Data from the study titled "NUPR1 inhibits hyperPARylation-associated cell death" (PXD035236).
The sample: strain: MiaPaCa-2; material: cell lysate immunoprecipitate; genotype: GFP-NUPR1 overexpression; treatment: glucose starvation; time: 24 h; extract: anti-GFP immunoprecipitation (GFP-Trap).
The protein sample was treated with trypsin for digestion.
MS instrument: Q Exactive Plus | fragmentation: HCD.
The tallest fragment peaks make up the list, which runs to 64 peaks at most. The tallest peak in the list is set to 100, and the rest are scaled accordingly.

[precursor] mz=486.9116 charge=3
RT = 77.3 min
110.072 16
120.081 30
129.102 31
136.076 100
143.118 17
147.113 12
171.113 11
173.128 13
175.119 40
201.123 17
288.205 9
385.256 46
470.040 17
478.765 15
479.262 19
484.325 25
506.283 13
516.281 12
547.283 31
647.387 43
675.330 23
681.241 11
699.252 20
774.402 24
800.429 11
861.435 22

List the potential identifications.
EHC[Carbamidomethyl]ASNIYVPIR
Certainty: 0.99

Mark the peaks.
136.076: Imm-Y, 385.256: y3, 647.387: y5, 175.119: y1, 484.325: y4, 699.252: b6, 110.072: Imm-H, 681.241: b6-H2O, 288.205: y2